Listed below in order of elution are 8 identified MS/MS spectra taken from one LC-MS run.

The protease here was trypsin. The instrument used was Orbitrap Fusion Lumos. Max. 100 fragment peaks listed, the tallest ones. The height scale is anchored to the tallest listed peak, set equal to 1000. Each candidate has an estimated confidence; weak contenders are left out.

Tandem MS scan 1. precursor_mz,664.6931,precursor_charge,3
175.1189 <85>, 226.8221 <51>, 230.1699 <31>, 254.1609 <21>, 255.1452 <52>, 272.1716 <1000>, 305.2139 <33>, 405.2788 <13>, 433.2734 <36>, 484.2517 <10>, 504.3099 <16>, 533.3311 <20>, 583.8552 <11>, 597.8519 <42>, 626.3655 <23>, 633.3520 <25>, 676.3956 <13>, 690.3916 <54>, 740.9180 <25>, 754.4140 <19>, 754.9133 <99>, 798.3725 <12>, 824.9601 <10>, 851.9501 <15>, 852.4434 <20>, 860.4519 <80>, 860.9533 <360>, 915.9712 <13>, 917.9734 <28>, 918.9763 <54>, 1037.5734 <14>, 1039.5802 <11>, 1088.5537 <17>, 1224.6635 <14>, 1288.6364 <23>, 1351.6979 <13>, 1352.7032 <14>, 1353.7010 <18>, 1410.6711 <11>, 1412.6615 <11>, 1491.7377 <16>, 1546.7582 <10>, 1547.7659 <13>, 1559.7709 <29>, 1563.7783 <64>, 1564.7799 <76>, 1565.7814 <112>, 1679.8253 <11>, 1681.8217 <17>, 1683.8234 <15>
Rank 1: [+304.2071]-QAEK[+304.2071]EGQEPDPR (prob. 0.99)
Monoisotopic mass: 1991.0569 Da
What each peak is: [(175.1189, "y1+"), (272.1716, "y2+"), (484.2517, "y4+"), (798.3725, "y7+"), (433.2734, "b1+"), (504.3099, "b2+"), (633.3520, "b3+"), (533.3311, "b4++"), (597.8519, "b5++"), (626.3655, "b6++"), (690.3916, "b7++"), (754.9133, "b8++"), (860.9533, "b10++"), (254.1609, "y2-H2O+"), (255.1452, "y2-NH3+"), (851.9501, "b10-H2O++"), (852.4434, "b10-NH3++"), (405.2788, "a1+"), (305.2139, "intact tag")]

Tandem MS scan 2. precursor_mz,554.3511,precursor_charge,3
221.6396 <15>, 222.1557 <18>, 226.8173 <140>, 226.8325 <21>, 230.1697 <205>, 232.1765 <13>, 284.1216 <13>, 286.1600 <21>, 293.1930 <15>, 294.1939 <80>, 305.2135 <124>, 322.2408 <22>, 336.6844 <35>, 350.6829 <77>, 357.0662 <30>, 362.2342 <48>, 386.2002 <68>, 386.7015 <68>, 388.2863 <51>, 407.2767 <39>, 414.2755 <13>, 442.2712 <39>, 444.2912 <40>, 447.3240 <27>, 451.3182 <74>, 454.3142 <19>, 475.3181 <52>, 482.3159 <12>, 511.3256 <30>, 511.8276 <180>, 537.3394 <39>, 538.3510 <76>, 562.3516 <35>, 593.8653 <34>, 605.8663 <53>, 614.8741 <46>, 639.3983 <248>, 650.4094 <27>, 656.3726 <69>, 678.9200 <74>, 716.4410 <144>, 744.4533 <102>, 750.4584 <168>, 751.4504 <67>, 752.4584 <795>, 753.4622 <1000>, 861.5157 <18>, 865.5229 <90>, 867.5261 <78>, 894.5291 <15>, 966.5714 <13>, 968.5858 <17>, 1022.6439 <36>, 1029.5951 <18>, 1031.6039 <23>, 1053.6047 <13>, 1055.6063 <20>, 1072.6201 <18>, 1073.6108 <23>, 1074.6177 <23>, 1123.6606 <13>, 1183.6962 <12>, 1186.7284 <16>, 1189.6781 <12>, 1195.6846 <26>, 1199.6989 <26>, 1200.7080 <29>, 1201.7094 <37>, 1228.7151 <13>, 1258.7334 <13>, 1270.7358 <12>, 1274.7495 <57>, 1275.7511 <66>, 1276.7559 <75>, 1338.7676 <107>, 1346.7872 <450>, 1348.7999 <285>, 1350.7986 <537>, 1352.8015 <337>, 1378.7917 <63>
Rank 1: [+304.2071]-GLK[+304.2071]DTSK[+304.2071] (prob. 0.90)
Monoisotopic mass: 1660.0341 Da
What each peak is: [(451.3182, "y1+"), (538.3510, "y2+"), (639.3983, "y3+"), (1186.7284, "y5+"), (593.8653, "y5++"), (650.4094, "y6++"), (362.2342, "b1+"), (475.3181, "b2+"), (454.3142, "b3++"), (1022.6439, "b4+"), (511.8276, "b4++"), (562.3516, "b5++"), (605.8663, "b6++"), (447.3240, "a2+"), (305.2135, "intact tag")]

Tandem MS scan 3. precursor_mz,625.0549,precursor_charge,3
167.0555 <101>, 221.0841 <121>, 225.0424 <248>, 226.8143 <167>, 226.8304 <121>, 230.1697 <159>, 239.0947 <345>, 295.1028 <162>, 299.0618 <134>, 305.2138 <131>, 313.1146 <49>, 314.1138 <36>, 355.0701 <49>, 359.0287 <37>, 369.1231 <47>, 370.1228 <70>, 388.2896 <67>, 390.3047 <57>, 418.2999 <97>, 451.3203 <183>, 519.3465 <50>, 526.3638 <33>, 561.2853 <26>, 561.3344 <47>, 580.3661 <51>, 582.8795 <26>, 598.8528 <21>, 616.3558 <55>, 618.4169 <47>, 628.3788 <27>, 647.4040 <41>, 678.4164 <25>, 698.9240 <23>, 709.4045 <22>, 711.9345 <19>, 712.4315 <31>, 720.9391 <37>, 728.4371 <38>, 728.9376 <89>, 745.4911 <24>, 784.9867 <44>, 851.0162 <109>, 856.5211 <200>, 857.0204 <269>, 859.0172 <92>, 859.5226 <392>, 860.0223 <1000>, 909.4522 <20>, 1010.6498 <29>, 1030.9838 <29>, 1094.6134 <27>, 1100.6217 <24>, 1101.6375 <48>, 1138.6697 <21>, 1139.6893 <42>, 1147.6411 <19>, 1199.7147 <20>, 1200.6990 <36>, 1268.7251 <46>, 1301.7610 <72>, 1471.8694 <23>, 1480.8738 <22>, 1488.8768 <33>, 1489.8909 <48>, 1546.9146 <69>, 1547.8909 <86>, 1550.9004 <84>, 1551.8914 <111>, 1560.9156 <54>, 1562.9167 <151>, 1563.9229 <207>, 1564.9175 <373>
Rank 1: [+304.2071]-LTVK[+304.2071]NEEK[+304.2071] (prob. 0.90)
Monoisotopic mass: 1872.1502 Da
What each peak is: [(451.3203, "y1+"), (580.3661, "y2+"), (709.4045, "y3+"), (628.3788, "y5++"), (728.4371, "y7++"), (418.2999, "b1+"), (519.3465, "b2+"), (618.4169, "b3+"), (582.8795, "b5++"), (647.4040, "b6++"), (711.9345, "b7++"), (390.3047, "a1+"), (305.2138, "intact tag"), (712.4315, "b7++ 13C")]

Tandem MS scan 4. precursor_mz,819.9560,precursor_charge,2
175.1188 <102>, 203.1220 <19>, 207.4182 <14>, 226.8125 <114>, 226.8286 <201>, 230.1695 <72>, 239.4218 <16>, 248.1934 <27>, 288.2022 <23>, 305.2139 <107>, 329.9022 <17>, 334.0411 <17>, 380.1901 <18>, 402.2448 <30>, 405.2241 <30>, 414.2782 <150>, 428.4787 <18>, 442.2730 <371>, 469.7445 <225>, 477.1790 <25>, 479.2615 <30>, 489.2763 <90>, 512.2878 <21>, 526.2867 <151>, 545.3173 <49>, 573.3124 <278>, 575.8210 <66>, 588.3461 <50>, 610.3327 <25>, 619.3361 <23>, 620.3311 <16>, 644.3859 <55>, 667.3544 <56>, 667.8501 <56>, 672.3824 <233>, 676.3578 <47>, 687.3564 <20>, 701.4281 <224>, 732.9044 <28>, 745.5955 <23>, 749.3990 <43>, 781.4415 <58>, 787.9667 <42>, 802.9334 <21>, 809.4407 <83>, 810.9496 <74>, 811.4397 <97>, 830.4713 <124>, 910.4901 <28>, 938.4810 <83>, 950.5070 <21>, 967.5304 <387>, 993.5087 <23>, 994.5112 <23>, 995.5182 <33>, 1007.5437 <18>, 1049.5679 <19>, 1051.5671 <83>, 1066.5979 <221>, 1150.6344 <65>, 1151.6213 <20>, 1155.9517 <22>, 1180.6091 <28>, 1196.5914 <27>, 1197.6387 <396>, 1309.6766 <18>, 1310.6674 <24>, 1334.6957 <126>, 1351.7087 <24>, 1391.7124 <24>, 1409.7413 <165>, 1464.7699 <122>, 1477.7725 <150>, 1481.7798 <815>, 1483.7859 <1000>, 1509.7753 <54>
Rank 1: [+304.2071]-HMVHELVSNLR (prob. 0.99)
Monoisotopic mass: 1637.8996 Da
What each peak is: [(175.1188, "y1+"), (288.2022, "y2+"), (402.2448, "y3+"), (489.2763, "y4+"), (588.3461, "y5+"), (701.4281, "y6+"), (830.4713, "y7+"), (967.5304, "y8+"), (1066.5979, "y9+"), (1197.6387, "y10+"), (442.2730, "b1+"), (573.3124, "b2+"), (672.3824, "b3+"), (809.4407, "b4+"), (938.4810, "b5+"), (469.7445, "b5++"), (1051.5671, "b6+"), (526.2867, "b6++"), (1150.6344, "b7+"), (575.8210, "b7++"), (619.3361, "b8++"), (1351.7087, "b9+"), (676.3578, "b9++"), (732.9044, "b10++"), (950.5070, "y8-NH3+"), (1049.5679, "y9-NH3+"), (1180.6091, "y10-NH3+"), (610.3327, "b8-H2O++"), (667.3544, "b9-H2O++"), (667.8501, "b9-NH3++"), (414.2782, "a1+"), (545.3173, "a2+"), (644.3859, "a3+"), (781.4415, "a4+"), (910.4901, "a5+"), (810.9496, "precursor-H2O++"), (811.4397, "precursor-NH3++"), (380.1901, "internal HEL"), (479.2615, "internal VHEL"), (305.2139, "intact tag")]

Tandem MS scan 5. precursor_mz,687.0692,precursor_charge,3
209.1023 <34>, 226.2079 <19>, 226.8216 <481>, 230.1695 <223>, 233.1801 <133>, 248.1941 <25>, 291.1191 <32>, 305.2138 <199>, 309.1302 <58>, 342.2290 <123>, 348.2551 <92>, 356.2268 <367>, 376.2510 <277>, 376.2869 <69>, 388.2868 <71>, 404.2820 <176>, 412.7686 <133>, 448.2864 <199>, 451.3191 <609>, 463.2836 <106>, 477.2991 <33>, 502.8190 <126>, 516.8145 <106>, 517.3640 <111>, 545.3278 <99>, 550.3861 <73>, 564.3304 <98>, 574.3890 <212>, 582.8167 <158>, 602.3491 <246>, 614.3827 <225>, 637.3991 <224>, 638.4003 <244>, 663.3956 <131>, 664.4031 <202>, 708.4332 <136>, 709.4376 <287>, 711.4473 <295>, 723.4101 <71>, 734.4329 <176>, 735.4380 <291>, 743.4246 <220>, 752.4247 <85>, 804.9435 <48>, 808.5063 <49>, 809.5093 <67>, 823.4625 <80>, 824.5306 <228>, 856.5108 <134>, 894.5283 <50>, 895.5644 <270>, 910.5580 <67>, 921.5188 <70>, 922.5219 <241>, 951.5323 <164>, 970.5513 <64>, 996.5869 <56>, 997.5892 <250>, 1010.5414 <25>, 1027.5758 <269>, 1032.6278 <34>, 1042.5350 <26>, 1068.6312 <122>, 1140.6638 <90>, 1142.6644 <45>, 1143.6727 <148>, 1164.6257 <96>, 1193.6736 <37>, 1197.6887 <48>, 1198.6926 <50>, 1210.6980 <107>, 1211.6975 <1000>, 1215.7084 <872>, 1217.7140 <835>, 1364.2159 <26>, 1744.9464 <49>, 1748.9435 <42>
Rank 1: [+304.2071]-VIGHLAHGNLEYK[+304.2071] (prob. 0.99)
Monoisotopic mass: 2058.1871 Da
What each peak is: [(451.3191, "y1+"), (614.3827, "y2+"), (743.4246, "y3+"), (856.5108, "y4+"), (970.5513, "y5+"), (1027.5758, "y6+"), (1164.6257, "y7+"), (582.8167, "y7++"), (404.2820, "b1+"), (517.3640, "b2+"), (574.3890, "b3+"), (711.4473, "b4+"), (356.2268, "b4++"), (824.5306, "b5+"), (412.7686, "b5++"), (895.5644, "b6+"), (448.2864, "b6++"), (1032.6278, "b7+"), (516.8145, "b7++"), (545.3278, "b8++"), (602.3491, "b9++"), (723.4101, "b11++"), (804.9435, "b12++"), (1010.5414, "y6-NH3+"), (376.2869, "a1+"), (309.1302, "internal HGN"), (305.2138, "intact tag")]
Probably co-isolated: [+304.2071]-ASTVAWK[+304.2071] [z=2] - b2+ 463.2836, b3+ 564.3304, y2+ 637.3991, b4+ 663.3956, y3+ 708.4332, b5+ 734.4329

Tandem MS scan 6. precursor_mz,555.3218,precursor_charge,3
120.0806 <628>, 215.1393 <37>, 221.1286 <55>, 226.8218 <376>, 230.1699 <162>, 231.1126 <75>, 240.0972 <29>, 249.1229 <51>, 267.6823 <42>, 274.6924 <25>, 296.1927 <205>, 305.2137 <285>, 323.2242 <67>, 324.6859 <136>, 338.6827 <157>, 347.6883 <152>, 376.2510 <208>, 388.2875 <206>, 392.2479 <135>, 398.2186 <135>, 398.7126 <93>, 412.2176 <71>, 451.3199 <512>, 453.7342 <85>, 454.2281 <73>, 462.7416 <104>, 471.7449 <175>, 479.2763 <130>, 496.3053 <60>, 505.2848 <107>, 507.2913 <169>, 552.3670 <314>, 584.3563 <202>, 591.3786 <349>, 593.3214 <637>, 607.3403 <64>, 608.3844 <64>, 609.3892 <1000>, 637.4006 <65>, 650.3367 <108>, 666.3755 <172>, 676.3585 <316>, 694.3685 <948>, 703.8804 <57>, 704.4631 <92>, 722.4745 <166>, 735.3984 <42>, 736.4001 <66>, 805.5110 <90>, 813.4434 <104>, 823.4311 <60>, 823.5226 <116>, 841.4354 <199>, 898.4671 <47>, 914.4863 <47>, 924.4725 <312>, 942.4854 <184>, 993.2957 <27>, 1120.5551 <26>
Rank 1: [+304.2071]-SSNTFTLGTK[+304.2071] (prob. 0.99)
Monoisotopic mass: 1662.9438 Da
What each peak is: [(451.3199, "y1+"), (552.3670, "y2+"), (609.3892, "y3+"), (722.4745, "y4+"), (823.5226, "y5+"), (392.2479, "b1+"), (479.2763, "b2+"), (593.3214, "b3+"), (694.3685, "b4+"), (841.4354, "b5+"), (942.4854, "b6+"), (267.6823, "y2-H2O++"), (591.3786, "y3-H2O+"), (296.1927, "y3-H2O++"), (704.4631, "y4-H2O+"), (805.5110, "y5-H2O+"), (676.3585, "b4-H2O+"), (823.4311, "b5-H2O+"), (924.4725, "b6-H2O+"), (666.3755, "a4+"), (813.4434, "a5+"), (914.4863, "a6+"), (215.1393, "internal TL"), (221.1286, "internal TF-CO"), (231.1126, "internal TF-H2O"), (249.1229, "internal TF"), (120.0806, "Imm-F"), (305.2137, "intact tag")]

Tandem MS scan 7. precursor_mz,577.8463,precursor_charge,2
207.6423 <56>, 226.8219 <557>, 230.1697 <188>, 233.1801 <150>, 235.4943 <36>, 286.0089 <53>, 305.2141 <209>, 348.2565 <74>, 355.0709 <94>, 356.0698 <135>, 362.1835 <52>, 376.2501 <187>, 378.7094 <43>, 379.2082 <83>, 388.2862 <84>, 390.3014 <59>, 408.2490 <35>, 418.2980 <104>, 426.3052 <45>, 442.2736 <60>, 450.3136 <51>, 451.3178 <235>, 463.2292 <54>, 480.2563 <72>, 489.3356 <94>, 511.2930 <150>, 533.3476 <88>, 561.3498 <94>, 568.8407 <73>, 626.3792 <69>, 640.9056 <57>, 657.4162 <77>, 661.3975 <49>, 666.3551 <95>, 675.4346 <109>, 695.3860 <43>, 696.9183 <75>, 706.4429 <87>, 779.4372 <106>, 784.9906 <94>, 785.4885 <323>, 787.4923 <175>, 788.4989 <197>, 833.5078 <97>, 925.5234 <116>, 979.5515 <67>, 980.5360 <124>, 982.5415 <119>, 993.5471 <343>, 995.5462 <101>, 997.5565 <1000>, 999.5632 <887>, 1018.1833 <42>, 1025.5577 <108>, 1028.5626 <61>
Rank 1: [+304.2071]-AISVTGFR (prob. 0.90)
Monoisotopic mass: 1153.6780 Da
What each peak is: [(379.2082, "y3+"), (480.2563, "y4+"), (666.3551, "y6+"), (779.4372, "y7+"), (376.2501, "b1+"), (489.3356, "b2+"), (675.4346, "b4+"), (833.5078, "b6+"), (362.1835, "y3-NH3+"), (463.2292, "y4-NH3+"), (657.4162, "b4-H2O+"), (348.2565, "a1+"), (568.8407, "precursor-H2O++"), (305.2141, "intact tag")]

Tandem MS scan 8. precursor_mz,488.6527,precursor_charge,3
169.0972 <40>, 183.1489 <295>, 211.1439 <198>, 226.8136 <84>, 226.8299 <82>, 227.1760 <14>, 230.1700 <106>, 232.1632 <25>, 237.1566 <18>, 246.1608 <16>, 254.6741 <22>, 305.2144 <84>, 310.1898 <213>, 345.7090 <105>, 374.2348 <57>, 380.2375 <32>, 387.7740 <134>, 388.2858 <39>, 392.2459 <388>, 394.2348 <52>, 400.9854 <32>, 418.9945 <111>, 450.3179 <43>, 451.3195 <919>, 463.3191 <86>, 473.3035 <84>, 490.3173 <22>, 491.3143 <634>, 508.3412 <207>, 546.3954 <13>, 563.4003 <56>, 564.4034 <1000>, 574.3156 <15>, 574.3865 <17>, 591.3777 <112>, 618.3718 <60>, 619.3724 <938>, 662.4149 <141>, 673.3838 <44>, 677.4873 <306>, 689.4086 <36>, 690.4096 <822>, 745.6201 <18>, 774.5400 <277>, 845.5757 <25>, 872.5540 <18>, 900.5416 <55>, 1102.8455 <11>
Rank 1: [+304.2071]-SVQAPLLK[+304.2071] (prob. 0.99)
Monoisotopic mass: 1462.9368 Da
What each peak is: [(451.3195, "y1+"), (564.4034, "y2+"), (677.4873, "y3+"), (774.5400, "y4+"), (387.7740, "y4++"), (845.5757, "y5+"), (392.2459, "b1+"), (491.3143, "b2+"), (619.3724, "b3+"), (690.4096, "b4+"), (900.5416, "b6+"), (546.3954, "y2-H2O+"), (473.3035, "b2-H2O+"), (673.3838, "b4-NH3+"), (463.3191, "a2+"), (591.3777, "a3+"), (662.4149, "a4+"), (872.5540, "a6+"), (169.0972, "internal AP"), (183.1489, "internal PL-CO"), (211.1439, "internal PL"), (227.1760, "internal LL"), (305.2144, "intact tag")]